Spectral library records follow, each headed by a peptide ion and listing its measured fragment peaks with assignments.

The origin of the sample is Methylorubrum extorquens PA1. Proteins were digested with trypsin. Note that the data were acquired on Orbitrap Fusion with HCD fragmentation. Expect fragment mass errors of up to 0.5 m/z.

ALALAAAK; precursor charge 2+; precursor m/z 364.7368
110.3 36
120.3 24
129.2 120 y1-H2O
130.1 95
143.2 56
147.2 109 y1
157.1 999 a2
158.1 108
159.2 66
175.1 35
183.1 51
185.2 435 b2
186.2 51
187.1 38
191.9 37
195.1 29
196.3 22
199.2 126
200.2 48
209.1 166
210.2 22
211.2 29
214.1 54
218.3 167 y2
219.3 20
221.3 19
227.1 26
251.1 21
256.1 283 b3
257.1 63
261.1 21
267.3 34
282.2 70
284.3 27
285.0 72
289.1 158 y3
290.3 30
294.1 80
295.3 20
299.2 73
322.2 93
323.1 27
327.2 181
328.1 24
353.1 59
356.1 143
356.8 20
360.2 214 y4
370.1 41
371.2 25
398.1 32
399.1 39
431.3 89
432.2 35
467.1 25
473.4 120 y5
474.2 21 y5 isotope
502.3 69
503.4 55
544.4 370 y6
545.3 125 y6 isotope
615.5 63
616.5 31
657.4 25 y7
Confidence: very strong

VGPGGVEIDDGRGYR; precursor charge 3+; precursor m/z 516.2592
127.2 48
129.2 69 a2
155.1 33
157.1 79 b2
173.2 116
175.2 92 y1
187.2 208
188.1 70
201.1 107
203.2 38
215.2 119
257.1 61
260.1 56
261.9 38
267.1 37
304.8 243 y5++
314.3 54
340.2 51
344.3 43
362.2 157 y6++
418.8 32
430.3 44
450.5 43
464.3 999 y13+++
465.2 34
475.3 33
476.3 51 y8++
477.1 43
483.4 65
492.1 32
498.3 51
501.3 40
531.7 42
539.3 59
540.8 204 y9++
588.5 230
589.4 59
590.4 69
593.5 42
601.4 45
608.4 64 y5
610.6 35
617.9 50
618.9 167 y11++
619.5 33
638.7 43
639.3 34
640.6 34
647.5 701 y12++
648.4 79
652.4 46
670.2 63
695.9 227 y13++
696.9 32
717.4 86
718.5 71
724.5 459 y14++
725.3 49
783.5 33
816.5 134
817.5 174
818.5 37
831.6 49
965.6 35
Confidence: very strong

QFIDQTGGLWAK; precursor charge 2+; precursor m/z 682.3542
120.2 61 immonium F
129.2 111 y1-H2O
130.1 185 y1-NH3
147.2 207 y1
159.0 129 immonium W
175.2 102
185.1 106
218.1 307 y2
229.0 113
230.0 199
231.2 468
233.2 82
244.0 116
248.2 441 a2
258.1 136 b2-H2O
259.0 96
276.0 360 b2
327.0 72
344.2 93
345.4 81
371.2 123 b3-H2O
372.2 95
389.2 117 b3
395.6 77
404.2 374 y3
414.1 67
440.3 61
486.3 198 b4-H2O
487.2 124
504.3 190 b4
516.5 60
555.7 64
615.3 91 b5-NH3
631.5 409 y6
632.5 66
664.6 118
673.4 999 p-H2O++
680.3 76
698.5 78
699.6 81
715.3 64
716.2 85 b6-NH3
732.5 352 y7
733.4 61
772.5 86 b7-H2O
804.2 60
829.5 144 b8-H2O
842.4 96 y8-H2O
843.5 223 y8-NH3
844.7 64
859.1 60
860.6 188 y8
906.9 80
915.0 77
942.6 162 b9-H2O
943.4 62
958.5 87 y9-NH3
975.5 553 y9
976.5 152 y9 isotope
1070.6 74 y10-H2O
1088.7 215 y10
1089.5 85 y10 isotope
1128.8 110
1129.7 93
Confidence: very strong